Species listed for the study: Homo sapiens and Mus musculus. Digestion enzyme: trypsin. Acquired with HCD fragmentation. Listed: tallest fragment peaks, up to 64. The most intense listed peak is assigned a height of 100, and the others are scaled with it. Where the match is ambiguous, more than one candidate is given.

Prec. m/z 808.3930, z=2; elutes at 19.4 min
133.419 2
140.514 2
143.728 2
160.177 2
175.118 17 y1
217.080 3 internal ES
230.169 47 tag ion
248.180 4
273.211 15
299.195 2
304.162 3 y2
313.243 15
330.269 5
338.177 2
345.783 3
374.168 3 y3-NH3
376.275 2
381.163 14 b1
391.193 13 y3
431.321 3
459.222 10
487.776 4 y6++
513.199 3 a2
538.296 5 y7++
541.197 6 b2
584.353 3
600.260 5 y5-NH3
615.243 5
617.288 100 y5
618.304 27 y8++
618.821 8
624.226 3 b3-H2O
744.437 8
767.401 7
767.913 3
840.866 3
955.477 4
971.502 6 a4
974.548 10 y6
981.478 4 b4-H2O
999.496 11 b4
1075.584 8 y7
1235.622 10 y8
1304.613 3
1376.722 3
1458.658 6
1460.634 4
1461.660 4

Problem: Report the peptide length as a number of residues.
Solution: Peptide length = 9 residues.

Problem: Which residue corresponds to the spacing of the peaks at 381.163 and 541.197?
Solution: Between the peaks lies a gap of 160.034, matching cysteine (C) with carbamidomethylation, for which the residue mass is 160.031.

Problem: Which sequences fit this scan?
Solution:
#1 (tmt)-C(triox)C(cam)TK(tmt)PESER: 0.90

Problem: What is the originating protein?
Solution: Albumin (ALB, P02769, Bos taurus), residues 460 to 468.